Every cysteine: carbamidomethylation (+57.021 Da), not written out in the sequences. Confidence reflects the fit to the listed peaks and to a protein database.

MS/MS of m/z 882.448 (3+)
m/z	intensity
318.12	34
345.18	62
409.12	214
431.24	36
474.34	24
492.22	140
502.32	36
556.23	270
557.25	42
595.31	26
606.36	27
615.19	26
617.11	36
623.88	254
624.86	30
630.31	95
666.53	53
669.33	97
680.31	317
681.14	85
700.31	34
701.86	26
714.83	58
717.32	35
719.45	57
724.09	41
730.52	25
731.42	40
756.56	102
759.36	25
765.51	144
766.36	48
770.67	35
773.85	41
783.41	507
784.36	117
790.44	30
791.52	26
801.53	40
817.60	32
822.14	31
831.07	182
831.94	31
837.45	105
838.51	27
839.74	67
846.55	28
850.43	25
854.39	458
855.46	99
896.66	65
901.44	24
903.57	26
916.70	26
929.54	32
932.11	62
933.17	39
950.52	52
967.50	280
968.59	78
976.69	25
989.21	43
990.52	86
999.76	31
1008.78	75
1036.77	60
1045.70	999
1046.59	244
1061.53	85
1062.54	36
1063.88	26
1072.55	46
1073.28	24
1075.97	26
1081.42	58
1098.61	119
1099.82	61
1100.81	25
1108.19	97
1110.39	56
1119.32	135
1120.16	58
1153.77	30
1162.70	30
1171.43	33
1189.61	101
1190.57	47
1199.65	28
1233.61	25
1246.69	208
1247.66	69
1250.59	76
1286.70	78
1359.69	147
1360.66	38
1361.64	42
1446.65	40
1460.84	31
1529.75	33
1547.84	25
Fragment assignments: 409.12 y3, 556.23 y4, 669.33 y5, 783.41 y6, 854.39 y7, 967.50 y8, 1098.61 y9, 1199.65 y10, 1286.70 y11, 1072.55 y19++, 1108.19 y20++, 318.12 b3, 431.24 b4, 502.32 b5, 630.31 b6, 717.32 b7, 990.52 b9, 1061.53 b10, 1189.61 b11, 1246.69 b12, 623.88 b12++, 1359.69 b13, 680.31 b13++, 1446.65 b14, 1547.84 b15, 1045.70 b20++, 1119.32 b21++, 837.45 y7-NH3, 1529.75 b15-H2O, 765.51 b15-H2O++, 831.07 b16-H2O++, 557.25 y4 M+1, 784.36 y6 M+1, 838.51 y7-NH3 M+1, 855.46 y7 M+1, 968.59 y8 M+1, 1062.54 b10 M+1, 1190.57 b11 M+1, 1247.66 b12 M+1, 1360.66 b13 M+1
Putative peptide: LGFIAQSCLAQGLSTMLANLFSM[+15.9949]R (0.99)
PTMs: oxidation on M23 | Monoisotopic mass: 2644.3175 Da | Explained intensity: 68%

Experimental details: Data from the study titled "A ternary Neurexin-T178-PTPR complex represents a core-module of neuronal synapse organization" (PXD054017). The study's record names Mus musculus and Rattus norvegicus. Experimental condition: material: brain membrane fraction; treatment: affinity purification with anti-NRX1-3; method: Orbitrap Elite, CID top10. The proteins had been digested by trypsin. The fragments were produced by CID. Expect fragment mass errors of up to 0.5 m/z.